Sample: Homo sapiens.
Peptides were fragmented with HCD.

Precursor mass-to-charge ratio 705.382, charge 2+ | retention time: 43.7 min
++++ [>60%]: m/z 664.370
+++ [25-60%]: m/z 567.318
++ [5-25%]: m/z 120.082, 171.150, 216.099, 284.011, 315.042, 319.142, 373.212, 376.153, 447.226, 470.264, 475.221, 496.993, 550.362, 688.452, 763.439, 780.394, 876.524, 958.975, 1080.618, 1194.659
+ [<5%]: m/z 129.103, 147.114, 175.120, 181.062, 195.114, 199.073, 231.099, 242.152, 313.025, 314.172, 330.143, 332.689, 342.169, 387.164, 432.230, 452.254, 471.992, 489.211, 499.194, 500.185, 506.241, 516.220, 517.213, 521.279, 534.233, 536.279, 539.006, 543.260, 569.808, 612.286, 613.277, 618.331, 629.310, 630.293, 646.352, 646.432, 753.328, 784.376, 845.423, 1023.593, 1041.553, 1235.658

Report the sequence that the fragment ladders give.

For the precursor at m/z 705.382 in charge state 2+, the neutral mass is 1408.749 Da.

y ions read from the C-terminal end; the starting point is water plus a proton (19.018):
y1 147.114: +128.096 = K
y3 373.212: +226.098 = tentatively E + P, order unknown
y4 470.264: +97.052 = P
y5 567.318: +97.054 = P
y6 664.370: +97.052 = P
y7 763.439: +99.069 = V
y8 876.524: +113.085 = L/I
y9 1023.593: +147.069 = F
y10 1080.618: +57.025 = G
y11 1194.659: +114.041 = N
From the last y ion up to MH+: 215.10 = tentatively N + T, or Q + S, order unknown

Reading the b ions from the N-terminus, with a proton (1.007) as the start:
b2 216.099: +215.092 = tentatively N + T, or Q + S, order unknown
b3 330.143: +114.044 = N
b4 387.164: +57.021 = G
b5 534.233: +147.069 = F

These steps get as far as {215.092}NGFLVPPP{226.098}K, leaving the gaps open. Mass does not tell L from I, so L stands for either.

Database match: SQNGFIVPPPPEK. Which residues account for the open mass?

215.092: SQ, 215.091 by calculation
226.098: PE, 226.095 by calculation
The whole peptide comes to 1408.735 Da, against 1408.749 measured.

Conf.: 0.99
Peaks accounted for:
- imm. F, 120.082
- y1-H2O, 129.103
- y1, 147.114
- internal-PP, 195.114
- b2-NH3, 199.073
- b2, 216.099
- internal-NGF, 319.142
- b3, 330.143
- y6++, 332.689
- y3, 373.212
- b4, 387.164
- internal-NGFI, 432.230
- y4-H2O, 452.254
- y4, 470.264
- a5, 506.241
- b5-H2O, 516.220
- b5-NH3, 517.213
- b5, 534.233
- y5, 567.318
- b6-H2O, 629.310
- b6-NH3, 630.293
- y6, 664.370
- y7, 763.439
- y8, 876.524
- y9, 1023.593
- y10, 1080.618
- y11, 1194.659